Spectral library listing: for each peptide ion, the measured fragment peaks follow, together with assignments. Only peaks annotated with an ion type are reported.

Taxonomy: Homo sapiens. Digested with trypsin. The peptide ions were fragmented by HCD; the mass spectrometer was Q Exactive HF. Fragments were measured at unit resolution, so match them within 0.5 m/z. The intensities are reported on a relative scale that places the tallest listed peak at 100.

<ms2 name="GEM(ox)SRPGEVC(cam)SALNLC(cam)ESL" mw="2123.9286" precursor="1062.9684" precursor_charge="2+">
<x>132.25 219.27 334.22 403.11 508.39 549.29 560.18 577.16 603.76 639.34 674.24 832.44 860.46 959.38 1119.55 1206.55 1277.54 1390.66</x>
<int>42 26 26 27 41 32 34 96 54 51 23 24 100 53 25 31 100 49</int>
<ann>"y(1)" "y(2)" "b(3)" "b(4)-H2O" "y(4)" "a(5)" "b(5)-NH3" "b(5)" "b(11)(2+)" "b(12)(2+)" "b(6)" "a(8)" "b(8)" "b(9)" "b(10)" "b(11)" "b(12)" "b(13)"</ann>
</ms2>
Probability correct: 0.99

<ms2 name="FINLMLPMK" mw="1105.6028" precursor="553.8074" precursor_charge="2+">
<x>129.13 147.14 233.21 261.16 278.11 375.20 488.42 619.33 732.41 829.50 846.42</x>
<int>18 24 98 27 13 100 21 18 12 9 30</int>
<ann>"y(1)-H2O" "y(1)" "a(2)" "b(2)" "y(2)" "y(3) or b(3)" "y(4) or b(4)" "y(5) or b(5)" "y(6) or b(6)" "b(7)" "y(7)"</ann>
</ms2>
Probability correct: 0.99

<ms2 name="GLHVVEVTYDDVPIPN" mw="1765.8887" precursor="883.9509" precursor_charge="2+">
<x>133.05 136.09 171.14 213.09 230.13 280.13 290.08 308.12 379.31 407.20 408.13 478.29 506.20 607.28 635.29 734.46 835.46 1228.61 1229.56</x>
<int>10 12 5 21 100 4 6 41 11 27 6 4 18 7 28 14 4 12 4</int>
<ann>"y(1)" "Y immonium" "b(2)" "y(2)-NH3" "y(2)" "a(3)" "b(3)-H2O" "b(3)" "a(4)" "b(4)" "b(4) iso1" "a(5)" "b(5)" "a(6)" "b(6)" "b(7)" "b(8)" "b(11)" "b(11) iso1"</ann>
</ms2>
Probability correct: 0.99